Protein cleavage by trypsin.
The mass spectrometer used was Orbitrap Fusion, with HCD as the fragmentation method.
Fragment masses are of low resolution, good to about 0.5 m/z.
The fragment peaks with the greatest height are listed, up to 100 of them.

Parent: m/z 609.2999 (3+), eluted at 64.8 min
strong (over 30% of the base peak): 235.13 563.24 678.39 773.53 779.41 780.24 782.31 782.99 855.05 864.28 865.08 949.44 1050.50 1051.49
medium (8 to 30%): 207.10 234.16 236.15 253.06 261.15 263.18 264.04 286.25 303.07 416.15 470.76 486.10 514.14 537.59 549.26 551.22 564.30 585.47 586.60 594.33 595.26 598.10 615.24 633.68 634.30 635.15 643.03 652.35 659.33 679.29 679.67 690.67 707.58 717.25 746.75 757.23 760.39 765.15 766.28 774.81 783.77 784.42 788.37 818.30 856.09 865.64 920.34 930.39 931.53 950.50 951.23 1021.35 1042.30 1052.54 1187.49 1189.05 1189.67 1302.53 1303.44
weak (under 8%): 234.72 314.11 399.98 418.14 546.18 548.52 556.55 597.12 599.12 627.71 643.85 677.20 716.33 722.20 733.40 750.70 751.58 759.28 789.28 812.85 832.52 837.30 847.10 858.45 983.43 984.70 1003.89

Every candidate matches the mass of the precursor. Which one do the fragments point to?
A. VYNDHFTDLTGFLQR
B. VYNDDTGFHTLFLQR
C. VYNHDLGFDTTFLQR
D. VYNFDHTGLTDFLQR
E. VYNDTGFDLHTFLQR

Candidate D, VYNFDHTGLTDFLQR. Matched b and y ions stand at 10 for A, 7 for B, 10 for C, 13 for D and 6 for E.

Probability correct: 0.99
Peak annotations: {"235.13": "a2", "263.18": "b2", "303.07": "y2", "416.15": "y3", "546.18": "y4-NH3", "563.24": "y4", "564.30": "y4 isotope", "594.33": "y10++", "678.39": "y5", "679.29": "y5 isotope", "716.33": "y12-H2O++", "759.28": "b6-NH3", "773.53": "y13-H2O++", "779.41": "y6", "782.31": "y13++", "855.05": "y14-H2O++", "864.28": "y14++", "949.44": "y8", "950.50": "y8 isotope", "1050.50": "y9", "1187.49": "y10", "1302.53": "y11", "1303.44": "y11 isotope"}